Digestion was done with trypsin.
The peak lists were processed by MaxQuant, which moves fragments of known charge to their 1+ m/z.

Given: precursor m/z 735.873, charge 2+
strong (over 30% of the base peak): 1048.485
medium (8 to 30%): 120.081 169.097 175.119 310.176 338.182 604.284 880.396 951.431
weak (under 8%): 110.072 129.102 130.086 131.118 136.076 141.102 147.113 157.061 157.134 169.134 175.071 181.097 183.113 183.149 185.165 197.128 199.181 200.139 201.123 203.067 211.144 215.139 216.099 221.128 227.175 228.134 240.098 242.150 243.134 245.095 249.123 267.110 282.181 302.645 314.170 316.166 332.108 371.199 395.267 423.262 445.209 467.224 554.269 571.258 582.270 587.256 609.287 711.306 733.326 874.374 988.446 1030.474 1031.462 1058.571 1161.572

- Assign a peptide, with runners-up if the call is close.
  * (pyro)-QVVIPAFEHEYR | 99%

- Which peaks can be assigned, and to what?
  - 110.072: imm. H
- 120.081: imm. F
- 136.076: imm. Y
- 141.102: int(PA-CO)
- 169.097: int(PA)
- 175.119: y1
- 183.113: a2
- 183.149: int(IP-CO)
- 211.144: int(IP)
- 267.110: int(EH)
- 282.181: a3
- 310.176: b3
- 316.166: int(PAF)
- 338.182: y2
- 395.267: a4
- 423.262: b4
- 445.209: int(PAFE)
- 467.224: y3
- 582.270: int(PAFEH)
- 587.256: y4-NH3
- 604.284: y4
- 711.306: int(PAFEHE)
- 733.326: y5
- 880.396: y6
- 951.431: y7
- 1030.474: y8-H2O
- 1031.462: y8-NH3
- 1048.485: y8
- 1161.572: y9

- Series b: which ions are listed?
  b3 and b4.